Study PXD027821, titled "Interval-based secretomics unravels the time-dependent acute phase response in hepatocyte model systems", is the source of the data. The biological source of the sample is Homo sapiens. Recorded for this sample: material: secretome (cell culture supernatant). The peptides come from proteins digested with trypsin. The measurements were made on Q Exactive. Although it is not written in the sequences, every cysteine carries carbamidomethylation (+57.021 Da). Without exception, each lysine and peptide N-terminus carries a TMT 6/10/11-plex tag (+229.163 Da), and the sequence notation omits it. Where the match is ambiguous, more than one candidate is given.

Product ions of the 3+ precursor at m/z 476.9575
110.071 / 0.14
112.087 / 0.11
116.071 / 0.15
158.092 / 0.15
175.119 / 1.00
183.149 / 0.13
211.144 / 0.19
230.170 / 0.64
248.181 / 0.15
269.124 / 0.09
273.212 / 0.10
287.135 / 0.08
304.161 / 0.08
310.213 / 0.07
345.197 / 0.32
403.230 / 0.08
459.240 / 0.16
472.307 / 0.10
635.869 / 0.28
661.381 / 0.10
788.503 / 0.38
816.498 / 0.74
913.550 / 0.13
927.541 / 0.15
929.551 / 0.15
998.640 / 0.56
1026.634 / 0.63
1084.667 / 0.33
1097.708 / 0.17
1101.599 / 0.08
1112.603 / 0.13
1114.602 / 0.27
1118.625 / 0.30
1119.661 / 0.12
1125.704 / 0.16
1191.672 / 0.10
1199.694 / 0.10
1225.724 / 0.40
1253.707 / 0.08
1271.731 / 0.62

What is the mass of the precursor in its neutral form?
It is 1427.851 Da, since (m/z − 1.00728) × 3 gives that value.

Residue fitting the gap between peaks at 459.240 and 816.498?
The spacing of 357.258 matches lysine (K) with a TMT 6/10/11-plex tag, whose residue mass is 357.258.

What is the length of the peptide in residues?
Number of residues: 8.

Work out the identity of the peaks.
112.087 is Imm-R-NH3 | 158.092 is y1-NH3 | 175.119 is y1 | 183.149 is int. PL-CO | 211.144 is int. PL | 230.170 is cleaved tag | 287.135 is y2-NH3 | 304.161 is y2 | 310.213 is int. PLV | 345.197 is b1 | 403.230 is y3 | 459.240 is b2 | 472.307 is int. NK | 788.503 is a3 | 816.498 is b3 | 913.550 is b4 | 998.640 is a5 | 1026.634 is b5 | 1084.667 is y7 | 1097.708 is a6 | 1125.704 is b6

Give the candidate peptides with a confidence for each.
DNKPLVER
Certainty: 0.99

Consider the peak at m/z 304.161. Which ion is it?
The ion at m/z 304.161 is y2, corresponding to the last 2 residues (ER), charge 1+.